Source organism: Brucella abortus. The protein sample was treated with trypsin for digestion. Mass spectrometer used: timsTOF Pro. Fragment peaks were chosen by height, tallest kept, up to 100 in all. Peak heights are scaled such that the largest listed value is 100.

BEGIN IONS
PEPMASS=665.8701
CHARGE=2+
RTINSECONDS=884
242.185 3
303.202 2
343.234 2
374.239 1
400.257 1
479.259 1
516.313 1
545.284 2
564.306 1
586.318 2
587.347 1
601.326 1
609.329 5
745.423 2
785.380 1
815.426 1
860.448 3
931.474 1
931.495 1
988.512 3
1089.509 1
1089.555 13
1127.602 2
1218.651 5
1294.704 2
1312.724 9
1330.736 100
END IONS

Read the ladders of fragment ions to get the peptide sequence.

From precursor m/z 665.8701 and charge 2+, the neutral mass comes to 1329.726 Da.

y fragments, read from the C-terminus, starting with one water and one proton (19.018):
y? 303.202: +284.184 = a mass that would fit K + R
y? 374.239: +71.037 = A
y? 516.313: +142.074 = possibly A + A
y? 587.347: +71.034 = A
y? 745.423: +158.076 = a mass that would fit A + S, or G + T
y? 860.448: +115.025 = D
y? 931.474: +71.026 = A
y? 988.512: +57.038 = G
y? 1089.555: +101.043 = T
Mass difference, last y ion to MH+: 241.18 = a mass that would fit K + L/I

b-ion series, N-terminus onward, starting at 1.007 (a proton):
b2 242.185: +241.178 = a mass that would fit K + L/I
b3 343.234: +101.049 = T
b4 400.257: +57.023 = G
b? 586.318: +186.061 = a mass that would fit W, or A + D, or E + G
b? 815.426: +229.108 = a mass that would fit Q + T
b? 1127.602: +312.176 = an unread stretch
The whole peptide (MH+ - H2O) lies 185.12 above the last b ion, matching a mass that would fit G + K

Joining the ladders at b 1127.602 and y 303.202: 99.06 = V

Result: <241.178>TGAD<158.076>A<142.074>AV<185.12>, incomplete where a mass is shown.

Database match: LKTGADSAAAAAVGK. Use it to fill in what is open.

The gap of 241.178 is LK, calculated 241.179.
The gap of 158.076 is SA, calculated 158.069.
The gap of 142.074 is AA, calculated 142.074.
The gap of 185.12 is GK, calculated 185.116.
Total: 1329.725 Da calculated, 1329.726 Da from the precursor.

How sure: firm, 99%
Marked peaks:
y3 +VGK	303.202
y4 +A	374.239
y6 +AA	516.313
y7 +A	587.347
y9 +SA	745.423
y10 +D	860.448
y11 +A	931.474
y12 +G	988.512
y13 +T	1089.555
y13^2+	545.284
y14^2+ +K	609.329
b2 +LK	242.185
b3 +T	343.234
b4 +G	400.257
b6 +AD	586.318
b9 +SAA	815.426
b11^2+ +AA	479.259
b13 +AV	1127.602
b13^2+	564.306
precursor	1330.736